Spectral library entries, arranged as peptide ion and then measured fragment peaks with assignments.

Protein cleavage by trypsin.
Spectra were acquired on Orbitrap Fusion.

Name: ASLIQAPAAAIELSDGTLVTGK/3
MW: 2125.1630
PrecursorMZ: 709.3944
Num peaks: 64
173.128 11 internal-SL-CO
173.425 48
175.119 10
199.180 13
201.123 10 internal-SL
204.134 12 y2
207.113 11
213.087 11
215.139 11 internal-TL
243.134 15 internal-IE
254.149 31 b3-H2O
272.159 13 b3
305.182 30 y3
311.171 13 internal-APAA
357.249 14 a4
370.122 10
385.243 11 b4
404.251 21 y4
483.217 14
513.306 13 b5
517.330 11 y5
519.290 29
553.300 15 internal-PAAAIE
584.342 18 b6
632.370 11
656.845 17
667.681 9
673.368 11
673.672 30
675.406 32 y7
694.845 16
744.377 13
752.391 15
769.384 13
779.397 27
779.901 41
785.903 10
790.430 38 y8
813.413 22
823.455 21 b9
825.443 24
835.377 11
835.929 10
836.434 23
844.454 11
860.444 12 y9-NH3
876.488 10 b10-H2O
877.462 100 y9
892.486 14
894.500 39 b10
896.483 9
901.487 13
902.477 11
917.958 10
918.445 11
926.478 11
927.489 11
937.514 10
990.546 36 y10
990.994 11
991.520 30
1065.524 14
1119.589 38 y11
1136.630 17 b12
ID confidence: high

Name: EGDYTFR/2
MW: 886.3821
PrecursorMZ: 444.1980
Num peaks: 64
102.055 7 a1
120.081 5 F immonium
129.102 13
136.075 92 Y immonium
141.066 5
143.118 11
147.113 3
158.092 5 y1-NH3
169.061 17 b2-H2O
171.113 11
173.453 3
175.119 42 y1
178.086 4
187.144 6
200.139 18
215.139 3
221.128 3
228.134 3
249.158 4
251.102 14
265.118 3 internal-YT
283.144 4
284.087 12 b3-H2O
284.647 4 y4-H2O 2+
293.653 4 y4 2+
305.161 6 y2-NH3
305.700 3
322.187 64 y2
342.161 4 y5-H2O 2+
359.029 7
359.241 3
379.208 4
398.757 3
401.145 4
405.226 3 y3-H2O
406.211 3 y3-NH3
411.246 5
417.183 5
419.156 9
421.256 4
423.235 100 y3
426.188 7
433.218 3
434.762 6
460.287 4
493.237 3
497.308 24
502.193 3
526.272 5
527.284 3
527.785 5
530.188 8
548.198 5 b5-H2O
568.287 5 y4-H2O
586.298 29 y4
589.332 3
598.330 5
610.391 9
660.366 19
684.418 3
701.323 13 y5
711.414 3
712.416 5
758.346 7 y6
ID confidence: high

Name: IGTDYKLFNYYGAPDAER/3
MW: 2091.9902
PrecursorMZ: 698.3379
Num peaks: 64
171.112 11 b2
173.428 71
175.118 16 y1
185.163 6
186.123 16
187.107 9
200.139 7
214.118 18
221.091 6
294.142 29 y5 2+
329.145 16
375.198 40 y3
428.212 8
475.721 6
476.765 7
483.033 7
485.768 60
490.224 21 y4
535.301 20
545.758 12
559.752 9
569.268 10 y5-H2O
581.797 7
585.305 9
587.278 79 y5
592.814 23
595.283 9
642.349 15
658.315 12 y6
678.335 7
704.854 6
715.336 100 y7
733.440 6
749.400 10
758.447 8
774.427 18
803.403 6
820.382 6
854.411 6
878.397 42 y8
899.450 7
921.499 10
924.475 7
940.474 6
955.434 25
970.527 94
990.463 12 y17 2+
990.956 16 y17 2+ M+1
1022.527 8
1042.475 9
1048.516 6
1052.539 13 b9
1069.592 11
1076.457 8
1113.585 6
1118.499 17
1155.525 6
1184.622 19
1189.539 32
1198.598 6
1200.607 7
1215.601 13 b10
1302.571 7 y11
1415.652 7 y12
ID confidence: high

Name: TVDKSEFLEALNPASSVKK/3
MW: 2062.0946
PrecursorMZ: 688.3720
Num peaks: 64
173.128 44 a2
175.119 5
185.164 5
187.143 14
201.123 30 b2
215.138 11
228.134 8 internal-LN
232.139 7
244.092 5
272.159 16
275.207 5 y2
329.183 6
343.197 5 internal-VDK
358.718 22 y7 2+
406.729 15 y8-H2O 2+
415.739 14 y8 2+
444.298 5
525.262 24 b9 2+
548.342 7 y5
551.771 5 b10-H2O 2+
560.780 22 b10 2+
561.271 7
580.288 6
619.375 7 y6
636.339 11
641.340 10
641.678 15
647.018 14
647.351 24
657.349 6
660.327 7 b6
682.690 6 p-NH3 3+
716.430 100 y7
718.404 11
734.385 5
775.409 5
807.391 23 b7
812.451 13 y8-H2O
813.444 18 y8-NH3
819.435 21
830.471 51 y8
849.401 13
879.486 6
902.445 5
920.454 27
931.995 18 y17 2+
934.419 9
943.550 16 y9
948.475 13
997.569 5 y10-NH3
1014.587 10 y10
1033.486 12
1034.505 5
1035.511 36
1047.496 7
1049.512 16 b9
1106.548 25
1120.550 37 b10
1143.635 7 y11
1160.581 5
1161.576 10
1177.589 20
1233.628 8 b11
1347.692 6 b12
ID confidence: high